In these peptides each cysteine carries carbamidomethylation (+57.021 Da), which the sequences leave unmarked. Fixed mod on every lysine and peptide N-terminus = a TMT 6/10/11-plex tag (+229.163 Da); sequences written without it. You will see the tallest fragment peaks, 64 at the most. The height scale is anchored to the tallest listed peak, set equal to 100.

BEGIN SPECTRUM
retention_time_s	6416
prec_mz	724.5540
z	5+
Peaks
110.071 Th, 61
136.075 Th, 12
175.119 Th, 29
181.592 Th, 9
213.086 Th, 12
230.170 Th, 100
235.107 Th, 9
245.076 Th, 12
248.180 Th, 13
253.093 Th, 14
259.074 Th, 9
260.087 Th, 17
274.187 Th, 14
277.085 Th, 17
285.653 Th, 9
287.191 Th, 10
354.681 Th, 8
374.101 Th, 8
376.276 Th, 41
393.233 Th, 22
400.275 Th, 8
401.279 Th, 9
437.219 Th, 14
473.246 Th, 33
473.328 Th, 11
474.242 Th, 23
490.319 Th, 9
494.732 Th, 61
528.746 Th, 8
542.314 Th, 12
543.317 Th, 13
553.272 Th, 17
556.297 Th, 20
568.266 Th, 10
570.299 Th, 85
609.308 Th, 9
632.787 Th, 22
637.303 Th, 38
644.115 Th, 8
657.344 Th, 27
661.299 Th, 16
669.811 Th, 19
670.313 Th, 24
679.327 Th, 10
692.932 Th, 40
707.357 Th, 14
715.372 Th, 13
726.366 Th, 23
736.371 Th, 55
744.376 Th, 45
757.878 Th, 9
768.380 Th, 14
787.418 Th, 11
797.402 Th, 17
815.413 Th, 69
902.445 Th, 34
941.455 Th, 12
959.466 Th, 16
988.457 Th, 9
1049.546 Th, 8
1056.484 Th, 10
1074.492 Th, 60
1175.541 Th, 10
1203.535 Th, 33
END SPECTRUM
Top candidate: DEYVHDFEGQPSLATEGHSIQTIQHPPSNR (probable)
Monoisotopic mass: 3617.7338 Da; Error: -0.0 ppm; Cleavages seen: 13 of 29; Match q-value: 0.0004; Source protein: Mothers against decapentaplegic homolog 4 (SMAD4, Q9GKQ9); Location: 160-189
Explained peaks: y_1 175.12, y_4 473.25, y_5 570.30, y_5^2 285.65, y_6 707.36, y_9 1049.55, b_2 474.24, b_3 637.30, b_4 736.37, b_5^2 437.22, b_6 988.46, b_6^2 494.73, b_7^2 568.27, b_8^2 632.79, b_9^2 661.30, y_5-NH3 553.27, a_3 609.31, H immonium 110.07, Y immonium 136.08, whole tag 230.17

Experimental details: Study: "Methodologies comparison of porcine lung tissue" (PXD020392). Source organism: Sus scrofa domesticus. Sample conditions: material: lung tissue; tmt mix: control and hydrogen sulfide inhalation lung samples; fraction: fraction 4. enzyme=trypsin. Instrument: Orbitrap Fusion Lumos; fragmentation: HCD.